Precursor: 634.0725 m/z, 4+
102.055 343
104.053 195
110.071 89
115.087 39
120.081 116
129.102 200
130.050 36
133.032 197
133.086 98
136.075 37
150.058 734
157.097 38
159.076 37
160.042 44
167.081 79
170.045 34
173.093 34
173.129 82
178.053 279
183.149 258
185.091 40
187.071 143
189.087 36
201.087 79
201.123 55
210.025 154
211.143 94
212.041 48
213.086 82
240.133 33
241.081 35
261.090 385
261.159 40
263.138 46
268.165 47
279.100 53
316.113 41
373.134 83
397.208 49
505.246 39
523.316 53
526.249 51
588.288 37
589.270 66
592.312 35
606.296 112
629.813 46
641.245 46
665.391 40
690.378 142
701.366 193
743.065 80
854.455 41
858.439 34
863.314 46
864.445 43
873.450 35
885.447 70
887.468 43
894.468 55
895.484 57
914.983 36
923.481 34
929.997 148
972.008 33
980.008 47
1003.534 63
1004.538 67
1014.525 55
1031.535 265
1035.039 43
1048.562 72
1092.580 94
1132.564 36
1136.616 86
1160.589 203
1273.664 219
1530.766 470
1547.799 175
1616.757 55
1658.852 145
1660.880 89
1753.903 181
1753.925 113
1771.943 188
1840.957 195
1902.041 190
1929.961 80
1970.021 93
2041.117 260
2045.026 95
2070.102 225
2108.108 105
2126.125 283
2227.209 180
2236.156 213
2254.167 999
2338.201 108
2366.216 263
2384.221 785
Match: [-17.0265]-QEGARQKLHELQEKLSPLGEEM - secure
Precursor error: -1.3 ppm; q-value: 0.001; From protein: Apolipoprotein A-I (APOA1, P02647); Taxon: Homo sapiens
Interpreted peaks:
imm. E 102.06
imm. M 104.05
imm. H 110.07
y1 150.06
SP-CO internal 157.10
EG-CO internal 159.08
SP-H2O internal 167.08
LS-CO internal 173.13
PL-CO internal 183.15
SP internal 185.09
EG internal 187.07
LS internal 201.12
PL internal 211.14
a2 213.09
b2 241.08
y2-H2O 261.09
PLG internal 268.17
y2 279.10
GEE internal 316.11
PLGE internal 397.21
PLGEE internal 526.25
prec-NH3^4+ 629.81
b18^3+ 690.38
b12^2+ 701.37
b8 894.47
b16^2+ 930.00
b9-NH3 1014.53
b9 1031.54
y10 1132.56
b10 1160.59
b11 1273.66
b13 1530.77
b14 1658.85
b15-H2O 1753.93
b15 1771.94
b16-H2O 1840.96
b19-H2O 2108.11
b19 2126.13
y19 2236.16
b21-H2O 2366.22
b21 2384.22

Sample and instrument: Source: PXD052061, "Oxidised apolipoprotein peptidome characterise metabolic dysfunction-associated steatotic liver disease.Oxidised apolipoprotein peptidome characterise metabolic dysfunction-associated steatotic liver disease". The sample was sourced from Homo sapiens. The peptides under study were measured in the absence of a protease digestion step. Spectrometer: Q Exactive.